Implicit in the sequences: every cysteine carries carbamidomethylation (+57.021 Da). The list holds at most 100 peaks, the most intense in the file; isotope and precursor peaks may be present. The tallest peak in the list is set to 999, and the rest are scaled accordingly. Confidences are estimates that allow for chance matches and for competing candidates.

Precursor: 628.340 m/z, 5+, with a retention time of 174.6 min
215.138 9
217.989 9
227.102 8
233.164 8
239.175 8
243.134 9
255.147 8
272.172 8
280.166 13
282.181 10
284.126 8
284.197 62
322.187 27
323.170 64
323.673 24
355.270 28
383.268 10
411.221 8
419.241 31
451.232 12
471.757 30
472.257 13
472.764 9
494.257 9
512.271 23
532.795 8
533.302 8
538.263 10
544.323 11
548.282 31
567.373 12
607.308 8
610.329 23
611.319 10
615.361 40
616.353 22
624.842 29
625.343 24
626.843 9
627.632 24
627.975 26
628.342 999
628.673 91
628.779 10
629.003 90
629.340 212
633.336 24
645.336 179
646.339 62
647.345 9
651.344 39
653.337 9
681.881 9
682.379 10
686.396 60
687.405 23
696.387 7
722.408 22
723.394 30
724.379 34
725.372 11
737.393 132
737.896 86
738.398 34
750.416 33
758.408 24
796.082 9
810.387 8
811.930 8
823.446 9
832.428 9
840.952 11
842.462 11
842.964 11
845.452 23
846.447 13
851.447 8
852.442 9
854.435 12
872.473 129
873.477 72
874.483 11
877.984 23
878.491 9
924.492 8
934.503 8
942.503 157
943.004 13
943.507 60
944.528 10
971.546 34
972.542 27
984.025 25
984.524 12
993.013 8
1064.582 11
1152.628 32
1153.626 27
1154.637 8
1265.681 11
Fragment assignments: 645.336 y5, 942.503 y8, 737.393 b14(2+), 737.896 b14(2+) iso1, 323.170 y5(2+), 284.197 internal LVA, 646.339 y5 iso1, 943.507 y8 iso1, 651.344 b6, 738.398 b14(2+) iso2, 750.416 b7, 1152.628 y10, 419.241 y3, 548.282 y4, 471.757 y8(2+), 624.842 b12(2+), 322.187 b3, 1153.626 y10 iso1, 984.025 b19-H2O(2+), 758.408 y6, 633.336 b6-H2O, 323.673 y5(2+) iso1, 625.343 b12(2+) iso1, 845.452 y7, 512.271 internal PLAET, 877.984 b17(2+), 472.257 y8(2+) iso1, 451.232 b4, 984.524 b19-H2O(2+) iso1, 842.462 b16(2+), 842.964 b16(2+) iso1, 1064.582 b10, 282.181 internal PLA, 538.263 b5, 243.134 internal LE, 215.138 internal LE-CO, 647.345 y5 iso2, 878.491 b17(2+) iso1, 823.446 y15-H2O(2+), 924.492 y8-H2O, 255.147 y2-NH3, 411.221 internal PLAE, 227.102 internal PE, 533.302 b10(2+) iso1, 1154.637 y10 iso2, 272.172 y2, 993.013 b19(2+), 532.795 b10(2+)
Hits:
1. AHLESLVASRPSPQPLAETPIPSLPEFPR with an M+1 precursor [90%]
Monoisotopic mass: 3135.6717 Da
Bonds covered: 18 of 28
Organism: Homo sapiens

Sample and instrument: The sample was prepared from Homo sapiens. Sample details: material: saphenous vein tissue; clinical group: normal saphenous vein; extract: 4 M guanidine hydrochloride extract. The peptides come from proteins digested with trypsin. Peptide fragmentation: HCD.